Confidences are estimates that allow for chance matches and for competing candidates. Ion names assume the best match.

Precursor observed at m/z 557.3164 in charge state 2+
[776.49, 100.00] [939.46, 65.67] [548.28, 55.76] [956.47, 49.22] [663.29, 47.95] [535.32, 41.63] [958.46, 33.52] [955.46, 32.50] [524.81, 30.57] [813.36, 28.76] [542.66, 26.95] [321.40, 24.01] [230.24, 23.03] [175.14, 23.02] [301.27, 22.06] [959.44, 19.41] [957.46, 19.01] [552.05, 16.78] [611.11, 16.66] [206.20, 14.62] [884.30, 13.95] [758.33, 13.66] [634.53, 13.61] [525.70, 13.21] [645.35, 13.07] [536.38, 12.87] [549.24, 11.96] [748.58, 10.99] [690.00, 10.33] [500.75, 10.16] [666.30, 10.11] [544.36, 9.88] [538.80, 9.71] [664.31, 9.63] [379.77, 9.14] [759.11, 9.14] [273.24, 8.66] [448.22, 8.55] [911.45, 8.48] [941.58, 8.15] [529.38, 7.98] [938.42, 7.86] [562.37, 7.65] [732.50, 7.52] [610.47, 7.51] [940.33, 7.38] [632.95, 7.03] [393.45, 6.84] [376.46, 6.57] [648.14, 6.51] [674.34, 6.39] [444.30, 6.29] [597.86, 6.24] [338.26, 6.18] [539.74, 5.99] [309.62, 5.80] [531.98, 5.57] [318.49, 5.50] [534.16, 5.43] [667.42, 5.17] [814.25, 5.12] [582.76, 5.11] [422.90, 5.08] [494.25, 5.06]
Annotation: y1 +R (175.14), y2 +Y (338.26), y4 +TL (552.05), y5 +N (666.30), y6 +F (813.36), b1 +(tmt)-A (301.27), b2 +F (448.22), b3 +N (562.37), b4 +T (663.29), b5 +L (776.49), b6 +Y (939.46), b3-H2O (544.36), b4-H2O (645.35), b5-H2O (758.33), a1 (273.24), p-H2O++ (548.28), b4 iso1 (664.31), y5 iso1 (667.42), y6 iso1 (814.25), b6 iso1 (940.33)
Candidate sequences:
1. (tmt)-AFNTLYR [99%]
Calculated monoisotopic mass: 1112.6181 Da
Precursor error: +0.1 ppm
Intensity explained: 44%
Backbone bonds with an ion: 6 of 6
Residues the ladder does not order: none

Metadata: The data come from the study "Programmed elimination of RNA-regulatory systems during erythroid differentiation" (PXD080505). Species listed for the study: Homo sapiens and Mus musculus. The study asks how the CTLH (GID) ubiquitin ligase complex, directed by YPEL5, eliminates RNA-regulatory proteins during late erythropoiesis. These runs are the 12 basic reversed-phase fractions of one TMT-multiplexed proteomics experiment on sorted blood reticulocytes, apparently comparing mice deficient in UBE2H or MAEA (CTLH pathway components) with controls. Sample details: material: sorted blood reticulocytes; method: TMT multiplexed, SPS-MS3 with FAIMS; fraction: BPRP fraction 12. Digestion was done with trypsin. Fragmentation type: CID. MS2 resolution: low (0.5 m/z tolerance).